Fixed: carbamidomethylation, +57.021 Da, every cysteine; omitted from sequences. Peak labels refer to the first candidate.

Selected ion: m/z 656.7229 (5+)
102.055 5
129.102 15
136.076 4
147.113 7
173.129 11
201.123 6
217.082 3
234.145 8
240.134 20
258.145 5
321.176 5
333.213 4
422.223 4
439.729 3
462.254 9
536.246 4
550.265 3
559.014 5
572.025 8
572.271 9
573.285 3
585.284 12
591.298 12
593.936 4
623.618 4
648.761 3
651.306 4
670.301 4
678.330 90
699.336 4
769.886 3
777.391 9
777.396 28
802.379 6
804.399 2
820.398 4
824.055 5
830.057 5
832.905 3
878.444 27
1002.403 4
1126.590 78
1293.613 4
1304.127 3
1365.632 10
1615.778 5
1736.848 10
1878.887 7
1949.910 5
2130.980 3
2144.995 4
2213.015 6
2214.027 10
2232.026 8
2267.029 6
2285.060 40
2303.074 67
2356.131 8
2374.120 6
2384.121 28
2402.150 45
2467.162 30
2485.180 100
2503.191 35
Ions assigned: y1 +K = 147.11; y2 +S = 234.15; y3 +V = 333.21; y4 +E = 462.25; y5 +E = 591.30; y6 +S = 678.33; y7 +V = 777.40; y8 +T = 878.44; y8++ = 439.73; b2 +EK = 258.15; b12 = 1365.63; b18 = 2130.98; b19 +T = 2232.03; b20 +A = 2303.07; b21 +V = 2402.15; b22 +T = 2503.19; y1-H2O = 129.10; y5-H2O = 573.29; b2-H2O = 240.13; b6-H2O = 670.30; b19-H2O = 2214.03; b20-H2O = 2285.06; b21-H2O = 2384.12; b22-H2O = 2485.18; a1 = 102.06; internal-VT-CO = 173.13; internal-VT = 201.12; internal-SE = 217.08
Candidate sequences: {"EKTEAEPTHVNEEKLEHETAVTVSEEVSK": "good, 90%"}
Modified residues: none; Formula: C138H223N37O55; Error: -0.3 ppm; Explained intensity: 68%; Protein match: A-kinase anchor protein 12 (AKAP12, Q02952); Protein positions: 1344-1372; Residues whose order the peaks leave open: E1-K2, T3-E12, E13-E18

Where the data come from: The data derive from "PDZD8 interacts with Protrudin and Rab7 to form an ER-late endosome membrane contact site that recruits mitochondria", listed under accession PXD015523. The analysed material came from Homo sapiens. Recorded for this sample: strain: HCT116; material: cells; treatment: DSP crosslinking; extract: immunoprecipitation, on-bead tryptic digest. Cleaved with trypsin. Spectra were acquired on Q Exactive Plus. Charge deconvolution was applied to those fragments whose charge was readable.